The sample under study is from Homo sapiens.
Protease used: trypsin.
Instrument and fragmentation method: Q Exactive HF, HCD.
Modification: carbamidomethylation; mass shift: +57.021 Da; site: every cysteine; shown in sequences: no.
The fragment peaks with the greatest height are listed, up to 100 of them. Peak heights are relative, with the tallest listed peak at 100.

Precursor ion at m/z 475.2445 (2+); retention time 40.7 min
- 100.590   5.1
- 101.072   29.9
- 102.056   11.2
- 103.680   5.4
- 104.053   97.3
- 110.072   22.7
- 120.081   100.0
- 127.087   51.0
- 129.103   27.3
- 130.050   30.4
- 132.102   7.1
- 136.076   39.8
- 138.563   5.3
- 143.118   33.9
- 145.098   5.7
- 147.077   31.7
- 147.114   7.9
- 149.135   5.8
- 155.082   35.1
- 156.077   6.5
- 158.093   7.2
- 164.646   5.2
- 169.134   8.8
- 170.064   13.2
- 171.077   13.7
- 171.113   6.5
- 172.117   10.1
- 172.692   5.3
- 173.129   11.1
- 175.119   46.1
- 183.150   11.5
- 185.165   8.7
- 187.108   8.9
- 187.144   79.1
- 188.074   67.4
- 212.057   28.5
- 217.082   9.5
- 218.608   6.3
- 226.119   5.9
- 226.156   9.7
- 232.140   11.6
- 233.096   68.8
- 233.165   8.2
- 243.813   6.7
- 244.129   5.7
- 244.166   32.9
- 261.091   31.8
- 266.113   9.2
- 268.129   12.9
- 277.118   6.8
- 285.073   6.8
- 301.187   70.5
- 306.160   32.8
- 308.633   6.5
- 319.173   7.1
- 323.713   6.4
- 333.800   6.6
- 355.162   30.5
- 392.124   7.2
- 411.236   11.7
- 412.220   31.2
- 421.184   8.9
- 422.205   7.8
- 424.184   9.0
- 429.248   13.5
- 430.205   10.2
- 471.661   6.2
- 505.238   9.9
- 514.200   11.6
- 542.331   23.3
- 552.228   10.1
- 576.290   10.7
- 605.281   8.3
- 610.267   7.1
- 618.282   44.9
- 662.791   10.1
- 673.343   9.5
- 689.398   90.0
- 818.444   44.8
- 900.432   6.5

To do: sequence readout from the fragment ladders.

Precursor record: m/z 475.2445 | charge 2+ | neutral mass 948.474 Da.

Stepping through the y ions from the C-terminus, beginning from water plus a proton (19.018):
y1 147.114: +128.096 = K
y2 244.166: +97.052 = P
y3 301.187: +57.021 = G
y4 429.248: +128.061 = Q
y5 542.331: +113.083 = L/I
y6 689.398: +147.067 = F
y7 818.444: +129.046 = E
Beyond the last y ion, up to the whole peptide (MH+): 131.04 = M

MEFIQGPK matches; calculated mass 948.474 Da. The mass differences alone cannot distinguish L from I.

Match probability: 99%
Peak labels: 101.07 immonium Q; 102.06 immonium E; 104.05 immonium M; 120.08 immonium F; 129.10 y1-H2O; 147.11 y1; 226.16 y2-H2O; 233.10 a2; 244.17 y2; 261.09 b2; 301.19 y3; 411.24 y4-H2O; 412.22 y4-NH3; 429.25 y4; 542.33 y5; 689.40 y6; 818.44 y7